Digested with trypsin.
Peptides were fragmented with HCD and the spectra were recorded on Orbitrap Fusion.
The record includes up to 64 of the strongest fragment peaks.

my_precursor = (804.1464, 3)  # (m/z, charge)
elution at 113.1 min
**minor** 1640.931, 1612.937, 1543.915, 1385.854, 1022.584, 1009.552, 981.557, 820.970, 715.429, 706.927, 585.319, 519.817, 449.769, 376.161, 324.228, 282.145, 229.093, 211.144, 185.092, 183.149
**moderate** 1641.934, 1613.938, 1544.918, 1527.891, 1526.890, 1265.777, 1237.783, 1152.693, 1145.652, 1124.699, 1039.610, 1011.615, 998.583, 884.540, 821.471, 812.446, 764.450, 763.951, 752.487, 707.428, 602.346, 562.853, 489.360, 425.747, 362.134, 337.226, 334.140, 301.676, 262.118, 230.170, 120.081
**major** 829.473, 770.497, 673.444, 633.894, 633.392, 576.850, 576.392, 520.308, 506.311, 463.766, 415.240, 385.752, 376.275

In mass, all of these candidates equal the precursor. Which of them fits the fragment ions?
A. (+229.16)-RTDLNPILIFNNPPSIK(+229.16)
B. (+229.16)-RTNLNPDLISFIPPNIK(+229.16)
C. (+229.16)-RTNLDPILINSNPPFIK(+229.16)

The answer is A, (+229.16)-RTDLNPILIFNNPPSIK(+229.16). How many b and y ions match? 27 for A, 3 for B and 12 for C.

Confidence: 99%
What each peak is:
376.275	y1 +K(+229.16)
489.360	y2 +I
576.392	y3 +S
673.444	y4 +P
337.226	y4^2
770.497	y5 +P
385.752	y5^2
884.540	y6 +N
998.583	y7 +N
1145.652	y8 +F
602.346	b3 +(+229.16)-RTD
301.676	b3^2
715.429	b4 +L
829.473	b5 +N
415.240	b5^2
463.766	b6^2 +P
1039.610	b7 +I
520.308	b7^2
1152.693	b8 +L
576.850	b8^2
1265.777	b9 +I
633.392	b9^2
706.927	b10^2 +F
1526.890	b11 +N
763.951	b11^2
1640.931	b12 +N
820.970	b12^2
752.487	y5-H2O
981.557	y7-NH3
585.319	b3-NH3
812.446	b5-NH3
1022.584	b7-NH3
1011.615	a7
1124.699	a8
1237.783	a9
1612.937	a12
183.149	int PI-CO
185.092	int PS
211.144	int PI
229.093	int NN
262.118	int FN
282.145	int PPS
324.228	int PIL
376.161	int FNN
120.081	immonium F
230.170	cleaved tag
633.894	b9^2 iso1
707.428	b10^2 iso1
764.450	b11^2 iso1
821.471	b12^2 iso1
1527.891	b11 iso1
1613.938	a12 iso1
1641.934	b12 iso1